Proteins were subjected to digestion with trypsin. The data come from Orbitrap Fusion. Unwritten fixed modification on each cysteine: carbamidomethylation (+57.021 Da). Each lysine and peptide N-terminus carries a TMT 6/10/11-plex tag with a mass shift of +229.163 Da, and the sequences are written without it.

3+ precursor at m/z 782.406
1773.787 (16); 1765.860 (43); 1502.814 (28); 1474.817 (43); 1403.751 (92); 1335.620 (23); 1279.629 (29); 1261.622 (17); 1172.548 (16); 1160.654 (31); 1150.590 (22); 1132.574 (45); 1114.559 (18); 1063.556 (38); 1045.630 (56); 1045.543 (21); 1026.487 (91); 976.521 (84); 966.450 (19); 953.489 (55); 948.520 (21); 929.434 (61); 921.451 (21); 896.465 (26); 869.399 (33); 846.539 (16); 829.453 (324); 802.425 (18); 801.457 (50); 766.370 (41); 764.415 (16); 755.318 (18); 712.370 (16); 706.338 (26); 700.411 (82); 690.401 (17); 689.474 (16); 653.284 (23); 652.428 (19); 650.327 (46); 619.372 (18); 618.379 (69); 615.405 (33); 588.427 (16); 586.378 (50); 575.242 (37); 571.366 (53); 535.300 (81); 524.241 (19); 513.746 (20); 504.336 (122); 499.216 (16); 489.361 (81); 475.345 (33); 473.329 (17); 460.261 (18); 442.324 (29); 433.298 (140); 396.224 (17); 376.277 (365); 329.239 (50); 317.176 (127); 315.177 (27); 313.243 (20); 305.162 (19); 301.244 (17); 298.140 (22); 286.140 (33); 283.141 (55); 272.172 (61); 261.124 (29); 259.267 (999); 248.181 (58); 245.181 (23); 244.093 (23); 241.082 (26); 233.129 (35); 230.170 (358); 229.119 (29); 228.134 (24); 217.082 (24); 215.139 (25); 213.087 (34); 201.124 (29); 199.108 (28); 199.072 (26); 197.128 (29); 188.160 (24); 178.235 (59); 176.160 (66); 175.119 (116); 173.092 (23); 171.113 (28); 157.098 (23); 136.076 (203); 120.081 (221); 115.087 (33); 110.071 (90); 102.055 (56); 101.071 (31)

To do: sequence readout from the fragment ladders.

The precursor at m/z 782.406, charge 3+, has a neutral mass of 2344.196 Da.

y series, C-terminal residue first, counted from water plus a proton (19.018):
y1 376.277: +357.259 = K(+229.16)
y2 433.298: +57.021 = G
y3 504.336: +71.038 = A
y4 618.379: +114.043 = N
y6 896.465: +278.086 = a gap consistent with D + Y, or M + M(+15.99)
y7 953.489: +57.024 = G
MH+ minus the last y ion: 1391.71 = a gap that this step does not resolve

The b-ion series, read from the N-terminus, with a start of 1.007 (one proton):
b1 329.239: +328.232 = V with the terminal +229.16
b2 442.324: +113.085 = L/I
b3 571.366: +129.042 = E
b4 700.411: +129.045 = E
b5 829.453: +129.042 = E
b6 976.521: +147.068 = F
b7 1063.556: +87.035 = S
b8 1150.590: +87.034 = S
b9 1279.629: +129.039 = E

From b 1279.629, y 953.489 and the neutral mass: 113.09 = L/I

Reading, N- to C-terminus: VLEEEFSSELG{278.086}NAGK (unresolved stretches are given as masses). Mass does not tell L from I, so L stands for either.

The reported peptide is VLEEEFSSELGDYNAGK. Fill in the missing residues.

DY weighs 278.090, for the gap of 278.086.
Its calculated mass is 2344.184 Da, and the precursor gives 2344.196.

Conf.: confident
Explained peaks:
* 102.055 = imm E
* 120.081 = imm F
* 136.076 = imm Y
* 230.170 = whole tag
* 286.140 = internal LGD
* 301.244 = a1
* 329.239 = b1
* 376.277 = y1
* 433.298 = y2
* 442.324 = b2
* 504.336 = y3
* 571.366 = b3
* 618.379 = y4
* 700.411 = b4
* 764.415 = y5-NH3
* 801.457 = a5
* 829.453 = b5
* 896.465 = y6
* 948.520 = a6
* 953.489 = y7
* 976.521 = b6
* 1045.543 = b7-H2O
* 1063.556 = b7
* 1132.574 = b8-H2O
* 1150.590 = b8
* 1261.622 = b9-H2O
* 1279.629 = b9